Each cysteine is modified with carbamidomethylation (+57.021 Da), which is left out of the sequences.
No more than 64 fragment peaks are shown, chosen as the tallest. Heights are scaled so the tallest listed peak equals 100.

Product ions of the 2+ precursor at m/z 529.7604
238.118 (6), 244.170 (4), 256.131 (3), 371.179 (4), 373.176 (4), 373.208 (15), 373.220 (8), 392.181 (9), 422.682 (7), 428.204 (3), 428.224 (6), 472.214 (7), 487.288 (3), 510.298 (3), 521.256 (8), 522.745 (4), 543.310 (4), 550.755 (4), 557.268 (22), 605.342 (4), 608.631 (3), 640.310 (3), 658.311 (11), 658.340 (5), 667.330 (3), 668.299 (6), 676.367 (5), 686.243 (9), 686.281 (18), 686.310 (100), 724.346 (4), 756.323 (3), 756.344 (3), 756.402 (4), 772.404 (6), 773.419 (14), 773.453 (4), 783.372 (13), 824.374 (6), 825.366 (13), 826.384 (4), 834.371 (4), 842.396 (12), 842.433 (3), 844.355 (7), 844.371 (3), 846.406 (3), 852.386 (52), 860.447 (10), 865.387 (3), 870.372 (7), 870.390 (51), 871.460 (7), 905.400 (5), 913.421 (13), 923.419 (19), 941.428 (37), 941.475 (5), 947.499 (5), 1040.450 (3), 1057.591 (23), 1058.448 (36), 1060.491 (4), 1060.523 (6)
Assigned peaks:
- int PSA-H2O, 238.118
- int PSA, 256.131
- y4, 373.208
- b7(2+), 392.181
- b4, 428.224
- b5, 557.268
- a6, 658.311
- b6-H2O, 668.299
- b6, 686.310
- b7, 783.372
- a8, 842.396
- b8-H2O, 852.386
- b8, 870.390
- b9-H2O, 923.419
- b9, 941.428
Best match: GRDVEEPSAV (99%)
Molecular formula: C43H71N13O18
Monoisotopic mass: 1057.5040 Da
Mass error: +2.1 ppm
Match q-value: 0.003
Order not shown by the fragments: G1-V4

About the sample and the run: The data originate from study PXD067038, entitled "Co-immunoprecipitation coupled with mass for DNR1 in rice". The origin of the sample is Oryza sativa. The study seeks protein interactors of DNR1, a rice factor regulating nitrogen use efficiency. DNR1-Flag was immunoprecipitated from transgenic rice lines and co-purified proteins were identified by mass spectrometry. Anti-Flag co-immunoprecipitation from ZH11/pAct::DNR1-Flag rice extract, 3xFlag peptide elution, SDS-PAGE, in-gel trypsin digestion; nanoLC (UltiMate 3000) Q-Exactive HF-X DDA, Mascot search. Recorded for this sample: strain: Zhonghua 11; genotype: pAct::DNR1-Flag transgenic; treatment: anti-Flag co-immunoprecipitation of DNR1-Flag; extract: anti-Flag immunoprecipitate, gel band. Protein digestion was performed with trypsin. The spectra were recorded with CID fragmentation.